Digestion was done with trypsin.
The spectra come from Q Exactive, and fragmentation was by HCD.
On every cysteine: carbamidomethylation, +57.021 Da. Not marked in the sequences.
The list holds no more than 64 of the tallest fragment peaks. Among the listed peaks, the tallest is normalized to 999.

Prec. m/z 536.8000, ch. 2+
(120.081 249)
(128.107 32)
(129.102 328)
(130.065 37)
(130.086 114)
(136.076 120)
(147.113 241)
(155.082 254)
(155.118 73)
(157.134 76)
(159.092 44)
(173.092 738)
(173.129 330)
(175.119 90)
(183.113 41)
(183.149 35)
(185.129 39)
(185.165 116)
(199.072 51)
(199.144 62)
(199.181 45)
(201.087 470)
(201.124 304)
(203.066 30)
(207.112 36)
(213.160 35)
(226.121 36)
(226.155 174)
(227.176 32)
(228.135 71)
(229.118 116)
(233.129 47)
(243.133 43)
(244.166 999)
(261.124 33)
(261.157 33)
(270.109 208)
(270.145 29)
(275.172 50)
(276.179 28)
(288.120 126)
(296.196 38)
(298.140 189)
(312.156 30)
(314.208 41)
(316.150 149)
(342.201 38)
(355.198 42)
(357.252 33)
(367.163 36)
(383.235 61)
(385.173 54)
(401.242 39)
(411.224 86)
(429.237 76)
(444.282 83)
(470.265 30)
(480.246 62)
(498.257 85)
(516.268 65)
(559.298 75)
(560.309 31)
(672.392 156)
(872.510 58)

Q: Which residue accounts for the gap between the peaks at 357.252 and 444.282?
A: The residue mass of serine (S) is 87.032, which matches the gap of 87.030.

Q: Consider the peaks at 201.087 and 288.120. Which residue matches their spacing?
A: The match is serine (S): gap 87.033, residue mass 87.032.

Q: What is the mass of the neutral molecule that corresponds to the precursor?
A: M = (m/z − 1.00728) × 2 = 1071.585 Da.

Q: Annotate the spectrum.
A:
- y1, 147.113
- y2, 244.166
- y3, 357.252
- y4, 444.282
- y6, 672.392
- y8, 872.510
- b2, 201.087
- b3, 288.120
- y1-H2O, 129.102
- y1-NH3, 130.086
- y2-H2O, 226.155
- b3-H2O, 270.109
- a2, 173.092
- internal SI-CO, 173.129
- internal SI-H2O, 183.113
- internal IL-CO, 199.181
- internal SI, 201.124
- internal DS, 203.066
- internal IL, 227.176
- internal LD, 229.118
- internal SIL-H2O, 296.196
- internal LDS-H2O, 298.140
- internal SIL, 314.208
- internal LDS, 316.150
- internal ILD, 342.201
- internal SILD, 429.237

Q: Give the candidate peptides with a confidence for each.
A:
1) AESILDSIPK [0.99]

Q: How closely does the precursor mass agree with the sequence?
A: Calculated m/z 536.7979 implies an error of +4.0 ppm.

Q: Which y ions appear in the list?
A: y1, y2, y3, y4, y6 and y8.

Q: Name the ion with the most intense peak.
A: m/z 244.166: y2, the last 2 residues (PK), charge 1+.

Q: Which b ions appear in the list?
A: b2 and b3.